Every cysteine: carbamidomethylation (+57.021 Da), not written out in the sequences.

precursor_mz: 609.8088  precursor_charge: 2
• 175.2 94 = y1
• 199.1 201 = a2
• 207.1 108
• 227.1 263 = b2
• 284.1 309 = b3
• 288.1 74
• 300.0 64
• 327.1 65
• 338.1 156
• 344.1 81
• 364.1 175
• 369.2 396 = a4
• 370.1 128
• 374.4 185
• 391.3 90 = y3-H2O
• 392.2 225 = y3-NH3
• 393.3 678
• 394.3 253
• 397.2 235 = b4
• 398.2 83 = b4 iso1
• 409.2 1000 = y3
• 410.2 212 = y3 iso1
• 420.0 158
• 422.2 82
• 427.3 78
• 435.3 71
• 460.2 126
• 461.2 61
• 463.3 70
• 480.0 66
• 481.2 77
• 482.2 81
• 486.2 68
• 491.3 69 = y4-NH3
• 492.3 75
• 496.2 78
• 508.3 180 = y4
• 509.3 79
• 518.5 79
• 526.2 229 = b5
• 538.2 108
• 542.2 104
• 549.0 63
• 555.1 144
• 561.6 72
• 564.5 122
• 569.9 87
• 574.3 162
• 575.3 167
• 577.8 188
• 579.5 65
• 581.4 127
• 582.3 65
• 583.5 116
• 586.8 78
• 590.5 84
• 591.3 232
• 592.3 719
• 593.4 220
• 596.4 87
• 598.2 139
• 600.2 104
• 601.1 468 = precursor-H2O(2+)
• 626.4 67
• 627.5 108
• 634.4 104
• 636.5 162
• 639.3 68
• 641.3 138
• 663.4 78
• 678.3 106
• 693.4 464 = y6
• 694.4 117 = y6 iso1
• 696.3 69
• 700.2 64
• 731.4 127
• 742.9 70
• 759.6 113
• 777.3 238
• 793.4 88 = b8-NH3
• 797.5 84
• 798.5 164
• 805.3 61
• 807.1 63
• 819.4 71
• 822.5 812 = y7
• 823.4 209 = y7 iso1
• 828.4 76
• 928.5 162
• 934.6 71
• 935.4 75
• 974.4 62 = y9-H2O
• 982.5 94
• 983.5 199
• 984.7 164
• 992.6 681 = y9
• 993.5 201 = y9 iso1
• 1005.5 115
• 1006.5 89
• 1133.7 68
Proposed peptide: PEGIEGQVAYR
Certainty: near certain, 99%
Alternative assignments: nothing close
Monoisotopic mass: 1217.6041 Da; Protein match: Inosine-5'-monophosphate dehydrogenase (guaB, U1EX47); Residues: 428-438; Taxon: Cutibacterium granulosum; Precursor neutral mass: 1217.603 Da; Termini: one end was not made by the enzyme; Residues whose order the peaks leave open: P1-E2, G6-Q7, A9-Y10

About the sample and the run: organism=Cutibacterium granulosum DSM 20700. Proteolytic enzyme: trypsin. Measured on Orbitrap Fusion Lumos (CID). Low-resolution MS/MS; allow 0.5 m/z on fragment masses.